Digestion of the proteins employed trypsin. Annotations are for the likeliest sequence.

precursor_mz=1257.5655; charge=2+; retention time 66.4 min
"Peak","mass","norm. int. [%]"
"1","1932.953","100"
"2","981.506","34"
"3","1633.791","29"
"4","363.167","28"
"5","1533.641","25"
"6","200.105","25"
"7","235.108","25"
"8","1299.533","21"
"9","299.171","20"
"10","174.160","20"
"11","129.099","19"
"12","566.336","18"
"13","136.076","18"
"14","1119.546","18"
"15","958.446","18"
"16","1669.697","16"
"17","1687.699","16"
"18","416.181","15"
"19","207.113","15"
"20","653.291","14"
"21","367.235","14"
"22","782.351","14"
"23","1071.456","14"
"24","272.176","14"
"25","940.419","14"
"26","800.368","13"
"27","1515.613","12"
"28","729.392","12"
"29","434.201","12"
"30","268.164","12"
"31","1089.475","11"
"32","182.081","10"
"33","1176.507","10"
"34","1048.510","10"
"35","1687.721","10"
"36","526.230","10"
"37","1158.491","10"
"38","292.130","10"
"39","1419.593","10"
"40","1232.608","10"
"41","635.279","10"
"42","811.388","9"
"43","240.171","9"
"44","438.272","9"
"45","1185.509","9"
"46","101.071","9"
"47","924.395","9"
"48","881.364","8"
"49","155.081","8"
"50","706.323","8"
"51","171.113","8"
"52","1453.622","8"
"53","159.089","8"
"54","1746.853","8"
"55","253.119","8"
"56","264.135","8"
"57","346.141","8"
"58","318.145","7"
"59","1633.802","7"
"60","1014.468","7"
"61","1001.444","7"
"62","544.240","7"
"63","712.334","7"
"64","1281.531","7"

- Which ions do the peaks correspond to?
  182.08 = y1, 253.12 = y2, 416.18 = y3, 544.24 = y4, 981.51 = y9, 235.11 = b2, 653.29 = b6, 800.37 = b7, 1089.48 = b10, 1176.51 = b11, 1419.59 = b14, 1533.64 = b15, 1687.70 = b17, 526.23 = y4-H2O, 635.28 = b6-H2O, 782.35 = b7-H2O, 940.42 = b9-H2O, 1071.46 = b10-H2O, 1158.49 = b11-H2O, 1515.61 = b15-H2O, 1669.70 = b17-H2O, 207.11 = a2, 268.16 = int. PGI, 299.17 = int. VAQ, 318.15 = int. PYG, 363.17 = int. AQY, 367.24 = int. PGIV, 434.20 = int. AQYA, 438.27 = int. PGIVA, 101.07 = imm. Q, 136.08 = imm. Y

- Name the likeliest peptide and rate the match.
  FSPYGTFGTMSGGENPGIVAQYAY
Conf.: 99%
Could also be: none in contention

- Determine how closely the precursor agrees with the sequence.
  The error is -1.8 ppm, given a calculated m/z of 1257.5677.